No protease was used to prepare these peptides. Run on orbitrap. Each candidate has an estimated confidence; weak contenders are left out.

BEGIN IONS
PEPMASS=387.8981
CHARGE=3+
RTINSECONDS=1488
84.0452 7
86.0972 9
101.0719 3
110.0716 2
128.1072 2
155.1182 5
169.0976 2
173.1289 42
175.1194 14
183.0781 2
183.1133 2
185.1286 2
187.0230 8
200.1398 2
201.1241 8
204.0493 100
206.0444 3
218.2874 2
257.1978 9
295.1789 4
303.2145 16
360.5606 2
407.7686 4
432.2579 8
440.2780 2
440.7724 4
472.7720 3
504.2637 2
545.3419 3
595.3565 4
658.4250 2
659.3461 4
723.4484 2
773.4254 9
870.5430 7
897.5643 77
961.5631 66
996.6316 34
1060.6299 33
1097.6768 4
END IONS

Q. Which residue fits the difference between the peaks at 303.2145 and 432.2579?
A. Delta = 129.0434; match: glutamate (E) (residue mass 129.0426).

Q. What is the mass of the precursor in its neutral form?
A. Neutral mass = 3 × (m/z − 1.00728) = 1160.672 Da.

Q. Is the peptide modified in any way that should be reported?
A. Modified: yes (oxidation on M3).

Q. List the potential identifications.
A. TVM(ox)RLIEKR - very strong, 99%

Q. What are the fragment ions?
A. y1 at 175.1194, y2 at 303.2145, y3 at 432.2579, y4 at 545.3419, y5 at 658.4250, y6^2 at 407.7686, y7 at 961.5631, y8 at 1060.6299, b2 at 201.1241, b4 at 504.2637, y7-64 at 897.5643, y7-17^2 at 472.7720, y8-64 at 996.6316, b2-18 at 183.1133, a2 at 173.1289, immonium E-18 at 84.0452, immonium L/I at 86.0972

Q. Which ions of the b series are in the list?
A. b2 and b4.

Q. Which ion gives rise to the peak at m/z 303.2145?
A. At m/z 303.2145 the ion is y2, which denotes the last 2 residues (KR), charge 1+.

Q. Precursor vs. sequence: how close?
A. Using the theoretical m/z of 387.8973, one obtains an error of +2.2 ppm.

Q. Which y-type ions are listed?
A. y1, y2, y3, y4, y5, y6, y7 and y8.